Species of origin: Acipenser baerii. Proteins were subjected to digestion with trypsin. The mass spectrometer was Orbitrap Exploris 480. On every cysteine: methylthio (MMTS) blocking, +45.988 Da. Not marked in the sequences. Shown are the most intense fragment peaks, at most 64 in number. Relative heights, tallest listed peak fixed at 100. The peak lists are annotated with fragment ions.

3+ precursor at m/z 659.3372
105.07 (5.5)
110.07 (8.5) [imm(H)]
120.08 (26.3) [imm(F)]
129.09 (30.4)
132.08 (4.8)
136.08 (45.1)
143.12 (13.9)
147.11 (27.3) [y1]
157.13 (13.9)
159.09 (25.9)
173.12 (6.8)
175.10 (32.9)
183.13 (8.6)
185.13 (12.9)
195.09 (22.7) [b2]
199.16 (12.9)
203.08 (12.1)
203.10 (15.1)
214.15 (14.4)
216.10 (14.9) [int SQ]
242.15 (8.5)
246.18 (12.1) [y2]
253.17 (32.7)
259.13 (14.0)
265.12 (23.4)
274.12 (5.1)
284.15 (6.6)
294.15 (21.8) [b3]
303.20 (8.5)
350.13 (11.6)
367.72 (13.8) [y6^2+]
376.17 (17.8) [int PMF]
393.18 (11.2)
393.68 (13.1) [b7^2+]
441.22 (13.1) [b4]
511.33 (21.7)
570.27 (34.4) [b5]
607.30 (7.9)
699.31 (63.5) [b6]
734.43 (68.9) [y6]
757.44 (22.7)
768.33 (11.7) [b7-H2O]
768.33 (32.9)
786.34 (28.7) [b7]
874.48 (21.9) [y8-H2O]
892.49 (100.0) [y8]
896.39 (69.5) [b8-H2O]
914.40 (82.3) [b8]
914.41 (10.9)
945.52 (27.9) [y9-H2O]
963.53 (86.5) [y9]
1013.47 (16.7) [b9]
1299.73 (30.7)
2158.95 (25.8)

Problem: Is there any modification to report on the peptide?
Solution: Modifications to report: none.

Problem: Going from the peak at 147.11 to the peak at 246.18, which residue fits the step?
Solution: Measured gap 99.07 versus residue mass 99.07: a match to valine (V).

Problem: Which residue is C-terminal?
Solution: It is lysine (K).

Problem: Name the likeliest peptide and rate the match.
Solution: GHVFEESQVAGTPMFIVK
Chance of being right: 0.99

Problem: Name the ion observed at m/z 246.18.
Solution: At m/z 246.18 the ion is y2, which denotes the last 2 residues (VK), charge 1+.

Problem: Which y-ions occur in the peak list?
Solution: y1, y2, y6, y8 and y9.

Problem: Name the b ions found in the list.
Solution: b2, b3, b4, b5, b6, b7, b8 and b9.